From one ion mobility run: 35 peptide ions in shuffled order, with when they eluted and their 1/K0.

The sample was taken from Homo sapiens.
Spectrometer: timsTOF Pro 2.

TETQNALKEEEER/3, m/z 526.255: 27.6 min, 1/K0 0.838
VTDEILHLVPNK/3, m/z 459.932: 62.3 min, 1/K0 0.843
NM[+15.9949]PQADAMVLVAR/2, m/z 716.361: 59.7 min, 1/K0 1.016
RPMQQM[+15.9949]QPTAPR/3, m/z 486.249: 29.9 min, 1/K0 0.850
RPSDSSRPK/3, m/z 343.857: 25.8 min, 1/K0 0.713
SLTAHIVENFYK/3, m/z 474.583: 61.4 min, 1/K0 0.807
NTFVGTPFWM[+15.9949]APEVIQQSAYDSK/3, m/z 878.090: 91.4 min, 1/K0 0.998
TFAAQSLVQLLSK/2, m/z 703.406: 89.8 min, 1/K0 1.028
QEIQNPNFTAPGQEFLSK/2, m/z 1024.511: 71.1 min, 1/K0 1.218
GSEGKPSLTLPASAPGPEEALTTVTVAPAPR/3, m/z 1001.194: 79.8 min, 1/K0 1.068
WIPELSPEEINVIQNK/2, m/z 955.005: 86.6 min, 1/K0 1.171
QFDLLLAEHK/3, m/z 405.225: 61.7 min, 1/K0 0.767
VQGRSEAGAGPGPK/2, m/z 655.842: 33.5 min, 1/K0 0.981
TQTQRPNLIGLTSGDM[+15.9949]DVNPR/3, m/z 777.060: 57.4 min, 1/K0 0.963
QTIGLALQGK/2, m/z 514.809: 52.5 min, 1/K0 0.894
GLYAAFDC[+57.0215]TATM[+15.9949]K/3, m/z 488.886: 58.0 min, 1/K0 0.828
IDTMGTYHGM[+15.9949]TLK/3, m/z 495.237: 40.7 min, 1/K0 0.858
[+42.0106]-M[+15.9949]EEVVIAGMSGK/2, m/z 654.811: 69.0 min, 1/K0 1.018
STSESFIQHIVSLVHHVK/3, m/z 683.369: 80.7 min, 1/K0 0.946
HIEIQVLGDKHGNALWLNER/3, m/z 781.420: 65.8 min, 1/K0 1.037
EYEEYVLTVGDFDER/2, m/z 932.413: 80.1 min, 1/K0 1.135
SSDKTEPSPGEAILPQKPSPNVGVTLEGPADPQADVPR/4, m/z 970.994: 71.8 min, 1/K0 0.999
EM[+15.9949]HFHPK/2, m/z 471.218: 59.4 min, 1/K0 0.818
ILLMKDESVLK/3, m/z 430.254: 59.6 min, 1/K0 0.788
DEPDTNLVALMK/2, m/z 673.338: 74.8 min, 1/K0 0.992
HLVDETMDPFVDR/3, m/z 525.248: 65.5 min, 1/K0 0.879
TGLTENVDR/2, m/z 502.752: 35.0 min, 1/K0 0.865
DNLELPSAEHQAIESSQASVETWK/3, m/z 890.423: 72.7 min, 1/K0 1.125
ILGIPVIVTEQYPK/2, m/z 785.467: 86.5 min, 1/K0 1.084
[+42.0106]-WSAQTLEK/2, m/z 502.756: 46.8 min, 1/K0 0.865
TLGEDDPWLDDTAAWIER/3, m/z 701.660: 94.8 min, 1/K0 0.960
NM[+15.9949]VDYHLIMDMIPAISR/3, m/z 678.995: 95.3 min, 1/K0 0.858
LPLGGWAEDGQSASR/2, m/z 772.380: 60.7 min, 1/K0 1.053
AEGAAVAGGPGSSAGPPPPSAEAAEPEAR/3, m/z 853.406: 50.3 min, 1/K0 1.073
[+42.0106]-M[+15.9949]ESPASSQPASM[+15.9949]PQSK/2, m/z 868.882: 32.6 min, 1/K0 1.085